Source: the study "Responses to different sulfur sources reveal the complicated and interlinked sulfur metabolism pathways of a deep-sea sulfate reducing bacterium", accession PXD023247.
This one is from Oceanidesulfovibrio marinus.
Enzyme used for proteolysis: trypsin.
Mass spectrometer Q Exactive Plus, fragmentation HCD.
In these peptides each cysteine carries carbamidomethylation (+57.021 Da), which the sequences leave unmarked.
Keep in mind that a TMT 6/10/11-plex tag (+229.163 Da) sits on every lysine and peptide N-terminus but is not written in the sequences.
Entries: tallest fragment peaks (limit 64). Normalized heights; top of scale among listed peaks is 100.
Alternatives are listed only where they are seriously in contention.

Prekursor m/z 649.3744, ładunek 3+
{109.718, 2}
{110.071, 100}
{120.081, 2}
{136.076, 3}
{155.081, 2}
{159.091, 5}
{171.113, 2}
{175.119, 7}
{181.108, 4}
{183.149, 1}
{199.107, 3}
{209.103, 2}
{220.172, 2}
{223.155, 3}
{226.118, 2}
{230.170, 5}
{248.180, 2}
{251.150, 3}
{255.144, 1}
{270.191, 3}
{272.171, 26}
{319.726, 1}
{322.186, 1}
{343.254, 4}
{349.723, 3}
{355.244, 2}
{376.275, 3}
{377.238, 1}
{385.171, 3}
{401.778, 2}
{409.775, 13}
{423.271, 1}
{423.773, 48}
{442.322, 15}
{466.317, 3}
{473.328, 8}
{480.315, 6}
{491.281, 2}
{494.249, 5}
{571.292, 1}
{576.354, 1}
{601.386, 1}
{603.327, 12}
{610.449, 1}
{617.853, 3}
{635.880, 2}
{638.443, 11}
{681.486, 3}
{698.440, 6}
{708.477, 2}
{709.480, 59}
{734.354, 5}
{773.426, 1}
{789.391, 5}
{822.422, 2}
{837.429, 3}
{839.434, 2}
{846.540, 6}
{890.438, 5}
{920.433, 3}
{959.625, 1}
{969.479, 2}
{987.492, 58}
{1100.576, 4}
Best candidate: LVPVAHLPTGEPIMSR (confident)
Calculated monoisotopic mass: 1945.1022 Da | Precursor error: -0.4 ppm | Bond coverage: 10 of 15 | Precursor neutral mass: 1945.101 Da | Order not shown by the fragments: P3-V4, G10-E11, P12-S15
Fragment matches:
110.071  Imm-H
171.113  internal-VA
175.119  y1
181.108  internal-AH-CO
199.107  internal-PT
209.103  internal-AH
223.155  internal-HL-CO
230.170  whole tag
251.150  internal-HL
322.186  internal-AHL
343.254  b1
385.171  internal-PTGE
423.773  b6(2+)
442.322  b2
480.315  b7(2+)
494.249  y9(2+)
603.327  y5
610.449  a4
638.443  b4
681.486  a5
709.480  b5
789.391  y7
846.540  b6
890.438  y8
959.625  b7
969.479  y9-H2O
987.492  y9
1100.576  y10